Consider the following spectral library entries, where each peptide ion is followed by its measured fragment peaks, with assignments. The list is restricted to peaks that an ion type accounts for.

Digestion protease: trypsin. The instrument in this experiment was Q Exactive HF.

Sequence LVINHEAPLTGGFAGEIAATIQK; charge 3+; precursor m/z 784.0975
mz 185.165 | RelativeIntensity 14 | assignment a(2)
mz 213.160 | RelativeIntensity 10 | assignment b(2)
mz 257.160 | RelativeIntensity 9 | assignment y(2)-H2O
mz 258.108 | RelativeIntensity 9 | assignment int AGE
mz 258.144 | RelativeIntensity 17 | assignment y(2)-NH3
mz 275.171 | RelativeIntensity 17 | assignment y(2)
mz 357.212 | RelativeIntensity 8 | assignment int IAAT
mz 388.256 | RelativeIntensity 15 | assignment y(3)
mz 489.303 | RelativeIntensity 35 | assignment y(4)
mz 560.342 | RelativeIntensity 38 | assignment y(5)
mz 564.316 | RelativeIntensity 10 | assignment b(11)-H2O++
mz 573.315 | RelativeIntensity 13 | assignment b(11)++
mz 592.822 | RelativeIntensity 12 | assignment b(12)-H2O++
mz 601.829 | RelativeIntensity 28 | assignment b(12)++
mz 631.378 | RelativeIntensity 66 | assignment y(6)
mz 675.361 | RelativeIntensity 8 | assignment b(13)++
mz 706.388 | RelativeIntensity 26 | assignment b(6)
mz 710.877 | RelativeIntensity 9 | assignment b(14)++
mz 744.463 | RelativeIntensity 42 | assignment y(7)
mz 777.425 | RelativeIntensity 79 | assignment b(7)
mz 873.505 | RelativeIntensity 16 | assignment y(8)
mz 930.525 | RelativeIntensity 100 | assignment y(9)
mz 987.561 | RelativeIntensity 32 | assignment b(9)
mz 1001.561 | RelativeIntensity 54 | assignment y(10)
mz 1088.615 | RelativeIntensity 13 | assignment b(10)
mz 1145.628 | RelativeIntensity 11 | assignment b(11)
mz 1202.652 | RelativeIntensity 67 | assignment b(12)
mz 1262.667 | RelativeIntensity 9 | assignment y(13)
mz 1349.722 | RelativeIntensity 10 | assignment b(13)
Confidence: 0.99

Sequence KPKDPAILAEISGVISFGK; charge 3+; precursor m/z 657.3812
mz 147.113 | RelativeIntensity 17 | assignment y(1)
mz 270.180 | RelativeIntensity 20 | assignment int GVI
mz 438.238 | RelativeIntensity 41 | assignment y(4)
mz 551.321 | RelativeIntensity 25 | assignment y(5)
mz 637.368 | RelativeIntensity 21 | assignment b(6)
mz 707.409 | RelativeIntensity 43 | assignment y(7)
mz 750.449 | RelativeIntensity 50 | assignment b(7)
mz 794.440 | RelativeIntensity 100 | assignment y(8)
mz 863.531 | RelativeIntensity 19 | assignment b(8)
mz 907.528 | RelativeIntensity 42 | assignment y(9)
mz 1036.574 | RelativeIntensity 19 | assignment y(10)
mz 1037.573 | RelativeIntensity 20 | assignment y(10) isotope
mz 1063.614 | RelativeIntensity 45 | assignment b(10)
mz 1107.609 | RelativeIntensity 25 | assignment y(11)
Confidence: 0.99

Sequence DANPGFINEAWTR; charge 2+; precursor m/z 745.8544
mz 120.081 | RelativeIntensity 30 | assignment imm. F
mz 155.082 | RelativeIntensity 27 | assignment int PG
mz 159.077 | RelativeIntensity 27 | assignment a(2)
mz 175.119 | RelativeIntensity 28 | assignment y(1)
mz 187.071 | RelativeIntensity 25 | assignment b(2)
mz 276.166 | RelativeIntensity 11 | assignment y(2)
mz 301.114 | RelativeIntensity 12 | assignment b(3)
mz 302.150 | RelativeIntensity 25 | assignment int PGF
mz 438.162 | RelativeIntensity 14 | assignment b(5)-NH3
mz 462.246 | RelativeIntensity 18 | assignment y(3)
mz 533.283 | RelativeIntensity 34 | assignment y(4)
mz 595.801 | RelativeIntensity 100 | assignment y(10)++
mz 662.326 | RelativeIntensity 13 | assignment y(5)
mz 776.368 | RelativeIntensity 88 | assignment y(6)
mz 889.450 | RelativeIntensity 75 | assignment y(7)
mz 1036.515 | RelativeIntensity 50 | assignment y(8)
mz 1093.538 | RelativeIntensity 56 | assignment y(9)
mz 1190.594 | RelativeIntensity 95 | assignment y(10)
Confidence: 0.99